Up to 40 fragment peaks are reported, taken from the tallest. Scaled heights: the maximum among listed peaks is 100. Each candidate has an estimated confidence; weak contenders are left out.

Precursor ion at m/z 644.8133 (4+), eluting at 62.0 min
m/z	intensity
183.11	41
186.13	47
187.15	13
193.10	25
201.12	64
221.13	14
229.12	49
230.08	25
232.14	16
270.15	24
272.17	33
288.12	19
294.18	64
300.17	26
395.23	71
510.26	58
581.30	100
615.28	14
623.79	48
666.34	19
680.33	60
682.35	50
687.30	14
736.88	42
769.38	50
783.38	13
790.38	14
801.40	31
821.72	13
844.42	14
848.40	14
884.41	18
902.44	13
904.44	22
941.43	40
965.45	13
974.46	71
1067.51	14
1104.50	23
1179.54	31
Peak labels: y2+ at 294.18 | y3+ at 395.23 | y4+ at 510.26 | y5+ at 581.30 | y6+ at 682.35 | y7+ at 769.38 | y8+ at 884.41 | y9+ at 941.43 | y10+ at 1104.50 | y14++ at 801.40 | y16++ at 902.44 | y18++ at 974.46 | y21+++ at 783.38 | y22+++ at 821.72 | b2+ at 229.12 | b11++ at 623.79 | b12++ at 680.33 | b13++ at 736.88 | b16++ at 904.44 | y18-H2O++ at 965.45 | b11-NH3++ at 615.28 | a2+ at 201.12 | int DN at 230.08 | int TAD at 288.12
Candidate: LDNTK[Carbamidomethyl]GSSDDRIIYGDSTADTFK (65%)

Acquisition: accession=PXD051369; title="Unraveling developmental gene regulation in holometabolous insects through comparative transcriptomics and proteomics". The sample comes from Bombyx mori. Developmental time course of the silkworm Bombyx mori covering egg, larval, pupal and adult stages, profiled by paired proteomics and 3' RNA-seq from the same whole-animal samples. Five pooled replicates per timepoint were measured by label-free single-shot proteomics to characterise stage-specific protein dynamics and compare them with transcripts and with Drosophila melanogaster. Proteins were proteolysed with trypsin. The spectra come from Orbitrap Exploris 480, and fragmentation was by HCD.